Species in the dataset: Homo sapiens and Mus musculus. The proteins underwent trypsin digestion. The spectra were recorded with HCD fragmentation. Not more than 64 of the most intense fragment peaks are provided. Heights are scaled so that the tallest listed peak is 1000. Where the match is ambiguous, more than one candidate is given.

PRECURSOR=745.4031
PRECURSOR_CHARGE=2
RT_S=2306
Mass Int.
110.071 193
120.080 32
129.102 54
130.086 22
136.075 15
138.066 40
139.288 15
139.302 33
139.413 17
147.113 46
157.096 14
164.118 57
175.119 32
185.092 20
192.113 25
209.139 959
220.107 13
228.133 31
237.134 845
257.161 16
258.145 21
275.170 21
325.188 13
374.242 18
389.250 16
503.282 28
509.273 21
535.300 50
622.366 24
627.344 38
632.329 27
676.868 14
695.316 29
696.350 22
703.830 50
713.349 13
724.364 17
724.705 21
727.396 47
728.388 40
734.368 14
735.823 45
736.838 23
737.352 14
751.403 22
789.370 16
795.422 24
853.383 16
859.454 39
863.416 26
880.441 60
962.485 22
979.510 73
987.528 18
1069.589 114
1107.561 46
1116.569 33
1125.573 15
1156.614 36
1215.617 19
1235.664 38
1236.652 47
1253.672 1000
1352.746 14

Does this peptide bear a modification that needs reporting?
Modifications to report: none.

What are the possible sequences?
#1 HVPSPLNLEEVQK (99%)

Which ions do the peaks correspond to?
* 147.113 = y1 +K
* 275.170 = y2 +Q
* 374.242 = y3 +V
* 503.282 = y4 +E
* 632.329 = y5 +E
* 859.454 = y7 +NL
* 1069.589 = y9 +PL
* 535.300 = y9++
* 1156.614 = y10 +S
* 1253.672 = y11 +P
* 627.344 = y11++
* 1352.746 = y12 +V
* 676.868 = y12++
* 237.134 = b2 +HV
* 987.528 = b9
* 1116.569 = b10 +E
* 1215.617 = b11 +V
* 129.102 = y1-H2O
* 130.086 = y1-NH3
* 257.161 = y2-H2O
* 258.145 = y2-NH3
* 728.388 = y6-NH3
* 1235.664 = y11-H2O
* 1236.652 = y11-NH3
* 727.396 = b7-H2O
* 209.139 = a2
* 157.096 = int(PS-CO)
* 185.092 = int(PS)
* 228.133 = int(LN)
* 325.188 = int(PLN)
* 509.273 = int(PSPLN)
* 110.071 = immonium H

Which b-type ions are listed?
b2, b9, b10 and b11.

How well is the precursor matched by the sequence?
With a calculated m/z of 745.4041, the error comes to -1.3 ppm.